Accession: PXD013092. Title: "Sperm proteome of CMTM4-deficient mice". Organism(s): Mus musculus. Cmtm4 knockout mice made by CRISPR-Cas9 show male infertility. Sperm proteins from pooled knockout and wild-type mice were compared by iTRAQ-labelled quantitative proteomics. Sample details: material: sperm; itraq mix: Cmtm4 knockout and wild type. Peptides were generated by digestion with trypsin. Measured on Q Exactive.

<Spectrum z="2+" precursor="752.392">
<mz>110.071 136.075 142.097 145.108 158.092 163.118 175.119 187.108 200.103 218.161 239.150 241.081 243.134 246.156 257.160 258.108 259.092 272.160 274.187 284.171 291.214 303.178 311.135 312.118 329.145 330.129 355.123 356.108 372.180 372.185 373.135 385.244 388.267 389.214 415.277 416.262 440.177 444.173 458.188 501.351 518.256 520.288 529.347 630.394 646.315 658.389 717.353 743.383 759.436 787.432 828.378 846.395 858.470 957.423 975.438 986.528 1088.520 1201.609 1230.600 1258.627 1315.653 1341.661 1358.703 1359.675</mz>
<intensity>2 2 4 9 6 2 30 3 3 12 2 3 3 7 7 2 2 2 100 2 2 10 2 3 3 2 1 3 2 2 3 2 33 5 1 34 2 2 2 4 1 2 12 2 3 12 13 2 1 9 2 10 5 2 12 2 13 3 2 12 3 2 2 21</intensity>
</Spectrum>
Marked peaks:
cleaved tag 145.108
y(1)-NH3 158.092
y(1) 175.119
internal AQ 200.103
a(1) 218.161
internal EE-H2O 241.081
internal LE 243.134
b(1) 246.156
y(2)-NH3 257.160
internal QE 258.108
internal EE 259.092
y(2) 274.187
b(2) 303.178
internal EAQ-H2O 311.135
internal EEA-H2O 312.118
internal EAQ 329.145
internal EEA 330.129
internal QED-H2O 355.123
y(3)-NH3 372.185
internal QED 373.135
a(3) 388.267
y(3) 389.214
b(3) 416.262
internal AQED 444.173
internal EEAQ 458.188
a(4) 501.351
y(4) 518.256
b(4) 529.347
a(5) 630.394
y(5) 646.315
b(5) 658.389
y(6) 717.353
prec-H2O(2+) 743.383
a(6) 759.436
b(6) 787.432
y(7)-H2O 828.378
y(7) 846.395
b(7) 858.470
y(8)-H2O 957.423
y(8) 975.438
b(8) 986.528
y(9) 1088.520
y(10) 1201.609
b(10) 1230.600
y(11) 1258.627
Leading candidate: [+144.1021]-TGLLEEAQEDVR (0.99)
Calculated monoisotopic mass: 1502.7698 Da
Protein match: Cilia- and flagella-associated protein 57 (Cfap57, Q9D180)
Location: 838-849
Taxon: Mus musculus
Measured neutral mass: 1502.769 Da
Order not shown by the fragments: none